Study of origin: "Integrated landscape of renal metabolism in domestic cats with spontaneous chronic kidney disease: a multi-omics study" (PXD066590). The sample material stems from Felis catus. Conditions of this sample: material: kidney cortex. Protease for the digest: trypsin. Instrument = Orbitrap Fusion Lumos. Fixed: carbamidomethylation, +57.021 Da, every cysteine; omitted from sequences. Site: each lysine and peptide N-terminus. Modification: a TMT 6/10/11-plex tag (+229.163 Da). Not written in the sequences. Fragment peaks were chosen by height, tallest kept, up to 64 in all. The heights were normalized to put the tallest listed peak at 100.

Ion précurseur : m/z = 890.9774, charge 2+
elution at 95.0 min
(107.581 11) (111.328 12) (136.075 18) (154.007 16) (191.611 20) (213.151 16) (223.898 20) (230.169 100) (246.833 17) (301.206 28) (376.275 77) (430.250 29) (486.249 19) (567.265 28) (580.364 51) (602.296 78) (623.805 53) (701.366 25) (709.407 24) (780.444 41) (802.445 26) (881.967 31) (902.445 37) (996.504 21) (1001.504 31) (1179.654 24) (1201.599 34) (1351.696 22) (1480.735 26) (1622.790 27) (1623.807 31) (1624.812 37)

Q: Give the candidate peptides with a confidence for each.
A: AEGDVSNVAEGFK
Posterior probability: 0.99
Lower-ranked matches: n/a

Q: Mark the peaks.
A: whole tag = 230.169 | b4 = 602.296 | y1 = 376.275 | y3 = 580.364 | y5 = 780.444 | b7 = 902.445 | b10 = 1201.599 | b8 = 1001.504 | precursor-H2O(2+) = 881.967 | b2 = 430.250 | b1 = 301.206 | y12 = 1480.735 | b5 = 701.366 | y9 = 1179.654 | y4 = 709.407 | y11 = 1351.696

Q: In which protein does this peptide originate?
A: Ataxin-10 (ATXN10, A0ABI7Y334), residues 359 to 371.

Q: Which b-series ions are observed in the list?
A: b1, b2, b4, b5, b7, b8 and b10.

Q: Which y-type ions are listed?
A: y1, y3, y4, y5, y9, y11 and y12.

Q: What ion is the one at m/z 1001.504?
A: m/z: 1001.504 | Ion: b8 | Description: the first 8 residues (AEGDVSNV), charge 1+